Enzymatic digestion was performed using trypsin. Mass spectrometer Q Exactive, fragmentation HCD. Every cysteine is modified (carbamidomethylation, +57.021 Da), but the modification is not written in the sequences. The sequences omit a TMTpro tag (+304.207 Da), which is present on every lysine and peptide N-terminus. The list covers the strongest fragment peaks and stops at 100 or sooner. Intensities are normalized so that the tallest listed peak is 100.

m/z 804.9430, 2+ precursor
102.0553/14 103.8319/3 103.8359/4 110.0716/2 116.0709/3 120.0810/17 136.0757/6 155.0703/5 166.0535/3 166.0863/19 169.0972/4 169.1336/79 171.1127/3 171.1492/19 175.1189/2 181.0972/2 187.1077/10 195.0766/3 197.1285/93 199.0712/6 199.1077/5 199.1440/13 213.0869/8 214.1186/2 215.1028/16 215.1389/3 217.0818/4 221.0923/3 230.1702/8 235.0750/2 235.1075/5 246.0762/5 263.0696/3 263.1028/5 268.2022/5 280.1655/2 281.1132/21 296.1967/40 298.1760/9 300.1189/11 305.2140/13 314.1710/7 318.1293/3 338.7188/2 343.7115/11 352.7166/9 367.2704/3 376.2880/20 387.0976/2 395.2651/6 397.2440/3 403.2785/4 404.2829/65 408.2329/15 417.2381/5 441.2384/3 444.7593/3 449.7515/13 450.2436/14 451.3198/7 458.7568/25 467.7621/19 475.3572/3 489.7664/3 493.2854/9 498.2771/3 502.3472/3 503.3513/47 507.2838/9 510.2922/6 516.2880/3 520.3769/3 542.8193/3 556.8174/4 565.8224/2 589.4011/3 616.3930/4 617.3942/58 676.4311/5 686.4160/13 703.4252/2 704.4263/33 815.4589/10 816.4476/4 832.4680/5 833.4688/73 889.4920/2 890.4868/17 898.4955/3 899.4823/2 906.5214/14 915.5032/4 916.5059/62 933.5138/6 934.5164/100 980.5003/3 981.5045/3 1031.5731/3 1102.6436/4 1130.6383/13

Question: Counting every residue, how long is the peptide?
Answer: 12 residues in total.

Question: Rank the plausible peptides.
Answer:
* VVNSETPVVVDF	99%

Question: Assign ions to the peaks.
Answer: 102.0553 Imm-E, 120.0810 Imm-F, 166.0863 y1, 169.1336 internal-PV-CO, 171.1127 internal-TP-CO, 171.1492 internal-VV-CO, 181.0972 internal-TP-H2O, 187.1077 internal-VD-CO, 197.1285 internal-PV, 199.0712 internal-SE-H2O, 199.1077 internal-TP, 199.1440 internal-VV, 214.1186 internal-VN, 215.1028 internal-VD, 217.0818 internal-SE, 263.1028 y2-H2O, 280.1655 internal-TPV-H2O, 281.1132 y2, 296.1967 internal-PVV, 298.1760 internal-TPV, 300.1189 internal-SET-H2O, 305.2140 whole tag, 314.1710 internal-VVD, 318.1293 internal-SET, 376.2880 a1, 395.2651 internal-PVVV, 397.2440 internal-TPVV, 404.2829 b1, 475.3572 a2, 503.3513 b2, 510.2922 internal-PVVVD, 589.4011 a3, 617.3942 b3, 676.4311 a4, 686.4160 b4-H2O, 704.4263 b4, 815.4589 b5-H2O, 816.4476 b5-NH3, 833.4688 b5, 906.5214 a6, 916.5059 b6-H2O, 934.5164 b6, 1031.5731 b7, 1102.6436 a8, 1130.6383 b8

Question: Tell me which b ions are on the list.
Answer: b1, b2, b3, b4, b5, b6, b7 and b8.